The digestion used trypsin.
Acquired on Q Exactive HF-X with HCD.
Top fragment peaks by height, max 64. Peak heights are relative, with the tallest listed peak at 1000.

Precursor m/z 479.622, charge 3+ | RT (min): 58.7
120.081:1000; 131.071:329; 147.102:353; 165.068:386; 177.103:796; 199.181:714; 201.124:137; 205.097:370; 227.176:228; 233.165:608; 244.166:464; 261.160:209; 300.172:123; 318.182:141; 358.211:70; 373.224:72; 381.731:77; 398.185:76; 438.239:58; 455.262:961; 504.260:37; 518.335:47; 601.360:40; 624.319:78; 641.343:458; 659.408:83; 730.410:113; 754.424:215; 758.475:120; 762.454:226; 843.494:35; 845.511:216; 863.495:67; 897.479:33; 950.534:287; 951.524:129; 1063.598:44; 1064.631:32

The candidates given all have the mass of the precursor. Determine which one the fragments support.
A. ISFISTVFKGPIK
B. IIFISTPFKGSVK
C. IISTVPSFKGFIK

B

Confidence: 99%
Labelled peaks:
| m/z | ion |
|---|---|
| 120.081 | F immonium |
| 199.181 | a2 |
| 227.176 | b2 |
| 373.224 | internal PFK |
| 381.731 | y7^2+ |
| 518.335 | y5 |
| 762.454 | y7 |
| 863.495 | y8 |
| 950.534 | y9 |
Likely co-fragmented peptide: GFLWPNPK [z=2] - b2 205.097, y2 244.166, b3 318.182, y3 358.211, y4 455.262, b4 504.260, y5 641.343, y6 754.424